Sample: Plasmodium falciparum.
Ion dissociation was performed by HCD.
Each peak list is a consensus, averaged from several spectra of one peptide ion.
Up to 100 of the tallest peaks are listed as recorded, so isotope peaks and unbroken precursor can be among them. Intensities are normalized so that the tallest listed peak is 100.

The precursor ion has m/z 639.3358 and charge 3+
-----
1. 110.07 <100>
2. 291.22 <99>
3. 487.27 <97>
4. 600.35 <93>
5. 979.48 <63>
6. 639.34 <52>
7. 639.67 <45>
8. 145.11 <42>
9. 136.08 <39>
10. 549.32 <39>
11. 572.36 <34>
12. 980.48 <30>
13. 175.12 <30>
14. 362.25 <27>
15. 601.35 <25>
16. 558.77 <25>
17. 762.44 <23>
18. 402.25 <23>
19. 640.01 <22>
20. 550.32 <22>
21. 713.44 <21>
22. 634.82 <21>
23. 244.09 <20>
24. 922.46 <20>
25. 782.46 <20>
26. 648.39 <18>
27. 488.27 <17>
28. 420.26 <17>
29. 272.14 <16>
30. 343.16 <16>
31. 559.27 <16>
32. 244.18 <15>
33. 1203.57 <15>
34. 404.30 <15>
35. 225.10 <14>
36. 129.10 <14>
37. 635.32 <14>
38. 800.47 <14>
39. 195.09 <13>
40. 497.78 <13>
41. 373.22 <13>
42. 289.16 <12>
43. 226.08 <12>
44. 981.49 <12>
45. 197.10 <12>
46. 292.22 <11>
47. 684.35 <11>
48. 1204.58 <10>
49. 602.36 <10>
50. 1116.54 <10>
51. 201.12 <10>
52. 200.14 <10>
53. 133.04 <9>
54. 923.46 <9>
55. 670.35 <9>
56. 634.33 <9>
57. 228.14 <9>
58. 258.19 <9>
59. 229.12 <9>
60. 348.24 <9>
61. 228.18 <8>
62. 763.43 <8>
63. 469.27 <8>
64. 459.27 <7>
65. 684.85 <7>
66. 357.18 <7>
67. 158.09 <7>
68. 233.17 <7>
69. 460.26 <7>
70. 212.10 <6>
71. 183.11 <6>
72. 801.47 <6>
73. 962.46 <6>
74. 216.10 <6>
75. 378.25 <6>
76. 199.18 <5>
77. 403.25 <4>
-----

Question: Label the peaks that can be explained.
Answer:
immonium H 110.07
immonium C(cam) 133.04
whole tag 145.11
y1-NH3 158.09
y1 175.12
int. IS-H2O 183.11
int. HG 195.09
int. SH-CO 197.10
int. NI-CO 200.14
int. IS 201.12
int. EN-CO 216.10
int. SH 225.10
int. EN-H2O 226.08
int. NI 228.14
int. EN 244.09
b1 244.18
y2-NH3 272.14
y2 289.16
int. ENI 357.18
b2 373.22
y3 402.25
y3 13C 403.25
a3 459.27
b7-H2O(2+) 460.26
b7(2+) 469.27
b3 487.27
b3 13C 488.27
b8(2+) 497.78
y4 549.32
y4 13C 550.32
y9(2+) 558.77
y9(2+) 13C 559.27
a4 572.36
b4 600.35
b4 13C 601.35
b4 13C2 602.36
b10(2+) 634.82
b10(2+) 13C 635.32
precursor(3+) 639.34
precursor(3+) 13C 639.67
precursor(3+) 13C2 640.01
y5 648.39
b11(2+) 684.35
b11(2+) 13C 684.85
b5 713.44
y6 762.44
y6 13C 763.43
b6-H2O 782.46
b6 800.47
b6 13C 801.47
y7 922.46
y7 13C 923.46
y8-NH3 962.46
y8 979.48
y8 13C 980.48
y8 13C2 981.49
y9 1116.54
y10 1203.57
y10 13C 1204.58

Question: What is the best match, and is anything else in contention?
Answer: (itraq4)-VENIISHGC(cam)NVFINR, probability 99%

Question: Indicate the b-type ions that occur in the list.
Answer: b1, b2, b3, b4, b5, b6, b7, b8, b10 and b11.

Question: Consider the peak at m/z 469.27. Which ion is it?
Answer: The identity of the m/z 469.27 peak is b7(2+): the first 7 residues (VENIISH), charge 2+.